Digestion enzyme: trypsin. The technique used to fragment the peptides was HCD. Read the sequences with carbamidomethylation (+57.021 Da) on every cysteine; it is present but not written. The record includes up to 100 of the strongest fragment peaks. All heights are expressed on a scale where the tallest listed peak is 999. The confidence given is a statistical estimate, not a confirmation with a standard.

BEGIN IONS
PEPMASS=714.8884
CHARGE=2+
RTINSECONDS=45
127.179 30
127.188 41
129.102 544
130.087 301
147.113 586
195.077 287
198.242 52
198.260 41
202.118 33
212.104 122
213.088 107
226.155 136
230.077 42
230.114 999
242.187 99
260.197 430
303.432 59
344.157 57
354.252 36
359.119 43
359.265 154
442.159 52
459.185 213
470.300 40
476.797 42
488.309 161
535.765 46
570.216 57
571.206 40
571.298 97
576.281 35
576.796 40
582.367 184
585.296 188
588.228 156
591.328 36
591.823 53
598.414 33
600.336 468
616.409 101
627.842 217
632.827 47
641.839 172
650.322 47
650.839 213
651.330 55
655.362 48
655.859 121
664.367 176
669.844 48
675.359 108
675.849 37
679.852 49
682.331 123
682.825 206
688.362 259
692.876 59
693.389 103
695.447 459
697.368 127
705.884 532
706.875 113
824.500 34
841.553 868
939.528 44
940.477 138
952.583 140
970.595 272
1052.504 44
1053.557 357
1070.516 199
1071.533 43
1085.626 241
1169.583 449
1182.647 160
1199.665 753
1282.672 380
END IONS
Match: TQNDEPKKEVIK (high)
Modifications: none
Formula: C61H105N17O22
Calculated mass: 1427.7620 Da
Intensity explained: 77%
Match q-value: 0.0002
Order not fixed by the main ion series: P6-K7
Fragment assignments: 230.114: b2 | 841.553: y7 | 1199.665: y10 | 147.113: y1 | 129.102: y1-H2O | 705.884: precursor-H2O 2+ | 600.336: y10 2+ | 695.447: int(PKKEVI) | 1169.583: b10 | 260.197: y2 | 1282.672: b11 | 130.087: y1-NH3 | 970.595: y8 | 1085.626: y9 | 459.185: b4 | 1070.516: b9 | 585.296: b10 2+ | 582.367: int(PKKEV) | 664.367: y11 2+ | 641.839: b11 2+ | 488.309: y4 | 1182.647: y10-NH3 | 588.228: b5 | 359.265: y3 | 952.583: y8-H2O | 226.155: int(PK) | 212.104: b2-H2O | 655.859: y11-NH3 2+ | 213.088: b2-NH3 | 616.409: y5 | 242.187: y2-H2O | 570.216: b5-H2O | 344.157: b3 | 591.823: y10-NH3 2+ | 442.159: b4-NH3 | 655.362: y11-H2O 2+ | 632.827: b11-H2O 2+ | 535.765: b9 2+ | 1052.504: b9-H2O | 359.119: int(NDE) | 230.077: int(ND) | 476.797: y8-H2O 2+ | 470.300: y4-H2O | 571.206: b5-NH3 | 591.328: y10-H2O 2+ | 354.252: int(PKK) | 202.118: a2